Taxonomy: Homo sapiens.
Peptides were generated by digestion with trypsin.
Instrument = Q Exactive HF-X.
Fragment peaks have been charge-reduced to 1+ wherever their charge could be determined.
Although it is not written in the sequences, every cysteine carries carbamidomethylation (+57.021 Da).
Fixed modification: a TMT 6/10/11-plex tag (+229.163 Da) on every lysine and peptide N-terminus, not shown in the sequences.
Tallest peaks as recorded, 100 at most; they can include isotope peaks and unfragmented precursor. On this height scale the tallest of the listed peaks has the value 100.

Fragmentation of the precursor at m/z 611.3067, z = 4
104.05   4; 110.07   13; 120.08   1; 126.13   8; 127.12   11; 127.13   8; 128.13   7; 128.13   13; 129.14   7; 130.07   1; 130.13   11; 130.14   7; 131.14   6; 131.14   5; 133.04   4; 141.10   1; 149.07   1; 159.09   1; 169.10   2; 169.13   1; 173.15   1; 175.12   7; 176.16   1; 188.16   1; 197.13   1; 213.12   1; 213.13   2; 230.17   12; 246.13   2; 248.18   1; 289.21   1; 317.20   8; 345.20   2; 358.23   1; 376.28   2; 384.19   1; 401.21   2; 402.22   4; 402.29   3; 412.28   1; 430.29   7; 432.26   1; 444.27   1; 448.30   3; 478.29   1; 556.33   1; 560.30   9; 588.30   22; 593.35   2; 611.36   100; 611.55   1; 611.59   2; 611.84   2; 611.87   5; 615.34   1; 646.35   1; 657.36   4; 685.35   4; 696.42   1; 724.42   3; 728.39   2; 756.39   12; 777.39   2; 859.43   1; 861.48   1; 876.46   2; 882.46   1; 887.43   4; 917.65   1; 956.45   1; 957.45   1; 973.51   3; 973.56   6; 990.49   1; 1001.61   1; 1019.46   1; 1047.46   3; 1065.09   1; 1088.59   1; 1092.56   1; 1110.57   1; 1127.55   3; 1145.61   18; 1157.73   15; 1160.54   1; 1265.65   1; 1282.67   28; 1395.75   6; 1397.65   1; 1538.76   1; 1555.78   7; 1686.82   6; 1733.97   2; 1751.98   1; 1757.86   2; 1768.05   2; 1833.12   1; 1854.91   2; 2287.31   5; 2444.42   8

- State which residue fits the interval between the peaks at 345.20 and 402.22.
  Observed difference: 57.02. Matching residue: glycine (G). Residue mass: 57.02.

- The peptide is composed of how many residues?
  The peptide has 17 residues.

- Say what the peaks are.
  - y9, 1282.67
- b3, 588.30
- y8, 1145.61
- immonium H, 110.07
- reporter ion, 128.13
- intact tag, 230.17
- b5, 756.39
- reporter ion, 127.12
- reporter ion, 130.13
- a3, 560.30
- a1, 317.20
- reporter ion, 127.13
- reporter ion, 126.13
- y11, 1555.78
- reporter ion, 130.14
- y1, 175.12
- reporter ion, 128.13
- reporter ion, 129.14
- y6, 973.56
- y12, 1686.82
- reporter ion, 131.14
- y10, 1395.75
- reporter ion, 131.14
- b6, 887.43
- b2, 402.22
- b4, 685.35
- immonium M, 104.05
- a4, 657.36
- immonium C(cam), 133.04
- b7, 1047.46
- y13, 1757.86
- y3, 401.21
- b1, 345.20
- PA internal, 169.10
- a5, 728.39
- y14, 1854.91
- immonium W, 159.09
- y3-NH3, 384.19
- y11-NH3, 1538.76
- y7, 1088.59
- PA-CO internal, 141.10
- a6, 859.43
- b8, 1160.54
- a7, 1019.46
- y9-NH3, 1265.65

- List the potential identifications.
  DGWPAMCIHGDKSQPER
Confidence: confident
Other contenders: none